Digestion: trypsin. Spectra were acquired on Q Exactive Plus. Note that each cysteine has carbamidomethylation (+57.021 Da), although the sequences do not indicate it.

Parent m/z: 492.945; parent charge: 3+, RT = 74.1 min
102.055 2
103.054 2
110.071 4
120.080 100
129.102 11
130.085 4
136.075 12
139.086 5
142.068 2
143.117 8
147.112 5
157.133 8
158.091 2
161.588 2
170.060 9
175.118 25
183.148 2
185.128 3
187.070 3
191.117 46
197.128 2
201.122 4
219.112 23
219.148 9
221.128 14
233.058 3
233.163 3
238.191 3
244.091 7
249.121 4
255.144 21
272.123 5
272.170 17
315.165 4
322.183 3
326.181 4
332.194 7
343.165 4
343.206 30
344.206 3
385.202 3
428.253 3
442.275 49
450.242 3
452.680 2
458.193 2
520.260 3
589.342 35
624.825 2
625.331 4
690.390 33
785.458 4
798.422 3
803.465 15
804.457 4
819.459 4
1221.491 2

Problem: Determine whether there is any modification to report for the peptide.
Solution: No, none to report.

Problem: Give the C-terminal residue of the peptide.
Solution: Arginine (R).

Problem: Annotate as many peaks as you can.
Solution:
  120.080 immonium F
  157.133 internal LA-CO
  158.091 y1-NH3
  175.118 y1
  185.128 internal LA
  187.070 internal AD
  191.117 a2
  219.112 b2
  221.128 internal TF-CO
  244.091 internal ADG
  249.121 internal TF
  255.144 y2-NH3
  272.123 internal DGV
  272.170 y2
  326.181 y3-NH3
  332.194 b3
  343.206 y3
  442.275 y4
  589.342 y5
  690.390 y6
  785.458 y7-H2O
  803.465 y7

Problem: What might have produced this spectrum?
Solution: AFLADGVLTFVAPR (secure)